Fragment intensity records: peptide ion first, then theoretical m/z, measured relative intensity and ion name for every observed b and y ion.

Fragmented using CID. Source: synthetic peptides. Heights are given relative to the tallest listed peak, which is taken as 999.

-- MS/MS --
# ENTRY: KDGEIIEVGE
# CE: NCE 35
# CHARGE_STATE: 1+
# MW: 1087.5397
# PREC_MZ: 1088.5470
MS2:
941.494 ... 200 "b9"; 884.472 ... 999 "b8"; 845.425 ... 20 "y8"; 785.404 ... 310 "b7"; 656.361 ... 240 "b6"
543.277 ... 100 "b5"; 430.193 ... 20 "b4"

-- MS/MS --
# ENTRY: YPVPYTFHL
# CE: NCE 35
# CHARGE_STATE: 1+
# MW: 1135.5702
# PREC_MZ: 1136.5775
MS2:
1005.483 ... 350 "b8"; 973.514 ... 50 "y8"; 876.461 ... 100 "y7"; 868.424 ... 100 "b7"; 777.393 ... 999 "y6"
721.356 ... 20 "b6"; 680.340 ... 20 "y5"; 620.308 ... 30 "b5"; 517.277 ... 50 "y4"; 416.229 ... 20 "y3"

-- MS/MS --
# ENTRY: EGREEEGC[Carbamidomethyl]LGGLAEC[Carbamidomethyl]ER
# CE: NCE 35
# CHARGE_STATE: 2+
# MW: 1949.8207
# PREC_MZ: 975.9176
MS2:
1776.716 ... 90 "b16"; 1608.663 ... 50 "y14"; 1487.643 ... 130 "b14"; 1479.620 ... 70 "y13"; 1358.600 ... 60 "b13"
1350.578 ... 170 "y12"; 1287.563 ... 50 "b12"; 1221.535 ... 390 "y11"; 1174.479 ... 20 "b11"; 1164.514 ... 40 "y10"
1117.458 ... 40 "b10"; 1060.436 ... 50 "b9"; 1004.483 ... 80 "y9"; 947.352 ... 70 "b8"; 911.396 ... 999 "y16++"
891.399 ... 190 "y8"; 888.862 ... 30 "b16++"; 882.886 ... 70 "y15++"; 834.377 ... 80 "y7"; 804.835 ... 20 "y14++"
787.322 ... 30 "b7"; 777.356 ... 40 "y6"; 744.325 ... 20 "b14++"; 730.300 ... 150 "b6"; 679.804 ... 10 "b13++"
664.272 ... 70 "y5"; 644.285 ... 10 "b12++"; 611.271 ... 30 "y11++"; 601.258 ... 80 "b5"; 593.235 ... 30 "y4"
587.743 ... 20 "b11++"; 502.745 ... 10 "y9++"; 472.215 ... 40 "b4"; 464.192 ... 100 "y3"; 343.172 ... 20 "b3"

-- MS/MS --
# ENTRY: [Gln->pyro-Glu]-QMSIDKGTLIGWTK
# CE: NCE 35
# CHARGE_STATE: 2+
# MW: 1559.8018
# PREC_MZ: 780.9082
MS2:
1414.703 ... 30 "b13"; 1313.656 ... 50 "b12"; 1231.704 ... 10 "y11"; 1127.577 ... 60 "b11"; 1118.620 ... 320 "y10"
1070.555 ... 90 "b10"; 1003.594 ... 300 "y9"; 957.471 ... 70 "b9"; 875.499 ... 999 "y8"; 844.387 ... 50 "b8"
818.477 ... 140 "y7"; 743.339 ... 60 "b7"; 725.392 ... 80 "y13++"; 717.429 ... 190 "y6"; 707.855 ... 60 "b13++"
686.318 ... 30 "b6"; 659.872 ... 170 "y12++"; 657.332 ... 20 "b12++"; 616.356 ... 70 "y11++"; 604.345 ... 250 "y5"
564.292 ... 10 "b11++"; 559.814 ... 60 "y10++"; 558.223 ... 60 "b5"; 502.300 ... 200 "y9++"; 491.261 ... 579 "y4"
443.196 ... 50 "b4"; 434.240 ... 80 "y3"; 330.112 ... 50 "b3"; 248.160 ... 110 "y2"

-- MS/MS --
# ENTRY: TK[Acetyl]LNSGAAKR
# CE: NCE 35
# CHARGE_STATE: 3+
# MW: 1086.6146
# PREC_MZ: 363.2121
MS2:
589.342 ... 50 "y6"; 502.310 ... 30 "y5"; 499.287 ... 20 "b4"; 493.791 ... 220 "y9++"; 445.288 ... 40 "y4"
408.738 ... 999 "y8++"; 385.245 ... 40 "b3"; 374.251 ... 60 "y3"; 357.693 ... 250 "b7++"; 352.196 ... 270 "y7++"
322.174 ... 10 "b6++"; 303.214 ... 20 "y2"; 295.174 ... 50 "y6++"; 272.160 ... 220 "b2"; 251.658 ... 20 "y5++"
223.148 ... 20 "y4++"; 187.629 ... 40 "y3++"; 175.119 ... 30 "y1"

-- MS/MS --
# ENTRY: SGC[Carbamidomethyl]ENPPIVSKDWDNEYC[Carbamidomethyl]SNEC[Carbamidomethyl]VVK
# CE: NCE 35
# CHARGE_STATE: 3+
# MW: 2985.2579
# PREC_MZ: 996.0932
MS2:
1817.711 ... 20 "y14"; 1585.695 ... 20 "b14"; 1516.604 ... 20 "y12"; 1470.668 ... 20 "b13"; 1421.609 ... 80 "y23++"
1420.583 ... 20 "b24++"; 1401.577 ... 90 "y11"; 1371.049 ... 40 "b23++"; 1287.534 ... 30 "y10"; 1284.589 ... 20 "b12"
1277.073 ... 210 "y21++"; 1220.051 ... 999 "y20++"; 1176.978 ... 20 "b20++"; 1171.525 ... 110 "y19++"; 1169.562 ... 20 "b11"
1158.492 ... 180 "y9"; 1076.441 ... 30 "b18++"; 1066.457 ... 130 "y17++"; 1041.467 ... 20 "b10"; 1016.922 ... 210 "y16++"
973.406 ... 30 "y15++"; 954.435 ... 180 "b9"; 914.894 ... 110 "b16++"; 909.359 ... 10 "y14++"; 855.367 ... 120 "b8"
851.845 ... 50 "y13++"; 850.373 ... 80 "b15++"; 835.398 ... 140 "y7"; 793.351 ... 70 "b14++"; 758.806 ... 20 "y12++"
748.366 ... 50 "y6"; 701.292 ... 10 "y11++"; 645.230 ... 30 "b6"; 642.798 ... 20 "b12++"; 634.323 ... 30 "y5"
585.285 ... 20 "b11++"; 548.177 ... 100 "b5"; 505.280 ... 30 "y4"; 498.218 ... 20 "y8++"; 434.134 ... 20 "b4"
305.091 ... 30 "b3"

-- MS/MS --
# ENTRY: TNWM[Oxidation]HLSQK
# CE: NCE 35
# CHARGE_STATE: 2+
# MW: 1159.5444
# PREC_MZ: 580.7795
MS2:
1014.446 ... 78 "b8"; 945.461 ... 208 "y7"; 886.388 ... 52 "b7"; 799.356 ... 195 "b6"; 759.382 ... 130 "y6"
686.271 ... 52 "b5"; 612.346 ... 143 "y5"; 549.213 ... 999 "b4"; 530.256 ... 104 "y8++"; 507.727 ... 26 "b8++"
475.287 ... 104 "y4"; 473.234 ... 221 "y7++"; 402.177 ... 52 "b3"; 362.203 ... 169 "y3"; 275.171 ... 26 "y2"
216.098 ... 65 "b2"

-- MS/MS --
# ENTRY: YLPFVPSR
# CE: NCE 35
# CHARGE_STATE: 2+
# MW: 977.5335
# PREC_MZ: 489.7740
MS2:
702.393 ... 310 "y6"; 620.344 ... 20 "b5"; 605.341 ... 10 "y5"; 458.272 ... 20 "y4"; 359.204 ... 30 "y3"
351.700 ... 999 "y6++"; 277.155 ... 120 "b2"

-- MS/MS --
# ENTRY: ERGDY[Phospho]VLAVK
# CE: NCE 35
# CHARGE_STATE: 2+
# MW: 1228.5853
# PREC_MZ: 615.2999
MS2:
1083.487 ... 500 "b9"; 984.419 ... 410 "b8"; 944.449 ... 819 "y8"; 913.382 ... 140 "b7"; 887.427 ... 50 "y7"
800.297 ... 90 "b6"; 772.400 ... 350 "y6"; 701.229 ... 30 "b5"; 550.779 ... 999 "y9++"; 542.247 ... 30 "b9++"
529.371 ... 60 "y5"; 492.713 ... 150 "b8++"; 458.199 ... 180 "b4"; 457.194 ... 50 "b7++"; 444.217 ... 30 "y7++"
430.302 ... 260 "y4"; 343.172 ... 30 "b3"; 317.218 ... 330 "y3"; 286.151 ... 290 "b2"; 265.189 ... 30 "y5++"
246.181 ... 360 "y2"